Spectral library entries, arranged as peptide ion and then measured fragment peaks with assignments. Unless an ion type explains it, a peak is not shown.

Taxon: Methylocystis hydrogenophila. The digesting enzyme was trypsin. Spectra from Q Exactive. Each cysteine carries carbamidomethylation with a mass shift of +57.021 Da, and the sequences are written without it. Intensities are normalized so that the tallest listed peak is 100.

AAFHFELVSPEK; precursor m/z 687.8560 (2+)
102.055 6 imm. E
110.072 67 imm. H
115.087 8 a2+
120.081 58 imm. F
129.102 25 y1-H2O+
130.086 23 y1-NH3+
143.082 10 b2+
147.113 45 y1+
185.092 6 int SP
199.108 10 int PE-CO
227.103 22 int PE
257.140 20 int FH-CO
276.156 12 y2+
285.135 38 int FH
314.135 8 int SPE
355.197 11 y3-H2O+
373.208 100 y3+
399.214 32 a4+
414.175 5 int HFE
427.209 41 b4+
432.203 4 int FHF
442.229 7 y4-H2O+
460.240 58 y4+
527.261 5 int HFEL
534.280 5 y9-H2O++
543.285 98 y9++
546.283 14 a5+
559.309 14 y5+
574.276 23 b5+
616.819 33 y10++
643.328 5 y11-H2O++
652.337 11 y11++
672.392 17 y6+
675.330 6 a6+
678.849 10 precursor-H2O++
703.320 33 b6+
783.427 4 y7-H2O+
788.411 7 a7+
801.435 41 y7+
816.403 40 b7+
915.472 30 b8+
948.504 87 y8+
984.494 19 b9-H2O+
1002.505 22 b9+
1085.563 30 y9+
1232.623 6 y10+
Est. probability: 0.99

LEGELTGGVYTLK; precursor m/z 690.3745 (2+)
102.055 11 imm. E
129.102 13 y1-H2O+
130.086 8 y1-NH3+
136.076 10 imm. Y
147.113 18 y1+
159.077 6 int TG
187.071 21 int EG
215.139 100 a2+
243.134 78 b2+
260.197 8 y2+
298.103 9 int EGE-H2O
300.156 39 b3+
316.114 15 int EGE
361.245 17 y3+
401.202 19 a4+
411.188 8 b4-H2O+
429.197 22 b4+
524.309 19 y4+
680.401 10 y6+
737.420 54 y7+
838.467 73 y8+
951.551 46 y9+
1080.597 7 y10+
1119.597 6 y11-H2O+
1137.616 74 y11+
1266.654 10 y12+
Est. probability: 0.99

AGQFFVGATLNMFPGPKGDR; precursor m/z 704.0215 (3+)
175.119 19 y1+
186.087 10 int GQ
230.114 10 int GAT
257.124 33 b3+
267.149 10 int FF-CO
295.144 15 int FF
347.168 7 y3+
359.173 15 int LNM
363.698 8 y7++
376.198 6 a4+
404.192 12 b4+
506.241 11 int LNMF
551.260 9 b5+
616.317 8 y11++
629.338 7 y6+
666.841 7 y12++
702.360 7 y13++
726.389 100 y7+
730.869 38 y14++
780.404 26 y15++
853.940 13 y16++
873.458 36 y8+
927.469 8 y17++
1004.498 15 y9+
1118.540 28 y10+
1231.626 7 y11+
1332.683 7 y12+
1460.741 8 y14+
Est. probability: 0.99